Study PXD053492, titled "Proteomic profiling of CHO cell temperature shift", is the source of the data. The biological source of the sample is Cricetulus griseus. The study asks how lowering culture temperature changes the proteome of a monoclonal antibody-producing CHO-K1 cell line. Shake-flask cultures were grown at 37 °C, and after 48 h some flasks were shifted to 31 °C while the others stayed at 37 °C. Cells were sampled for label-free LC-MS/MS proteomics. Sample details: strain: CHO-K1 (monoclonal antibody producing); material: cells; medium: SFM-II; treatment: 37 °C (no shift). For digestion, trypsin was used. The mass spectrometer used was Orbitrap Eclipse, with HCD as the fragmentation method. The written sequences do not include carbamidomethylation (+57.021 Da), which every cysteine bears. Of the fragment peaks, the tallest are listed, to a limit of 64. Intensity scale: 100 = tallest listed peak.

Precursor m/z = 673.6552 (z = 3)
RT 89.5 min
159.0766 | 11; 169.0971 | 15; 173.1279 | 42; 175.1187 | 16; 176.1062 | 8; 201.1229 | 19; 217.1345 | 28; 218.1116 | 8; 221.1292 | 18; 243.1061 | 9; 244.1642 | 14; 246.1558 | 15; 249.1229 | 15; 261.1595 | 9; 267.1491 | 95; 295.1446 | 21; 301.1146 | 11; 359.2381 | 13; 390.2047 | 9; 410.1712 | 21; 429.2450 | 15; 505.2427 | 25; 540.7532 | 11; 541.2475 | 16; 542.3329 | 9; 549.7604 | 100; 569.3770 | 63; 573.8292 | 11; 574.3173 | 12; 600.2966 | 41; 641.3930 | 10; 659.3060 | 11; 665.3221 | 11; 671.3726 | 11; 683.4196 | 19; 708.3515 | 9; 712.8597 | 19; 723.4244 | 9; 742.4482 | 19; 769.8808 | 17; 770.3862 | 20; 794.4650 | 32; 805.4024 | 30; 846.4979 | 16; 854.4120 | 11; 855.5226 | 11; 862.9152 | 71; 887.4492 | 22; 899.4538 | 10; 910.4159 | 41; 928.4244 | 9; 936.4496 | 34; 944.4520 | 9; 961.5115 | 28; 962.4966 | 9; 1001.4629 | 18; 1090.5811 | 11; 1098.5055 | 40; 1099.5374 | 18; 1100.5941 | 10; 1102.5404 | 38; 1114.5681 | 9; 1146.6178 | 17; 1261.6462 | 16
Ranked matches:
#1 FFDANYDGKDYNPLLAR | 99%
Chemical formula: C93H131N23O28
Precursor error: -4.8 ppm
Matched intensity: 39%
Bonds covered: 13 of 16
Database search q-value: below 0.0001
Protein match: Microtubule-associated protein RP/EB family member 3 (Mapre3, G3GXR7)
Position in protein: 114-130
Precursor neutral mass: 2017.944 Da
Residues the ladder does not order: G8-K9, D10-Y11, P13-L14
Fragment matches: 175.1187 y1+, 246.1558 y2+, 267.1491 a2+, 295.1446 b2+, 301.1146 int. DAN, 359.2381 y3+, 410.1712 b3+, 569.3770 y5+, 683.4196 y6+, 712.8597 y12++, 769.8808 y13++, 770.3862 y13++ isotope, 805.4024 y14++, 862.9152 y15++, 936.4496 y16++, 961.5115 y8+, 1146.6178 y10+, 1261.6462 y11+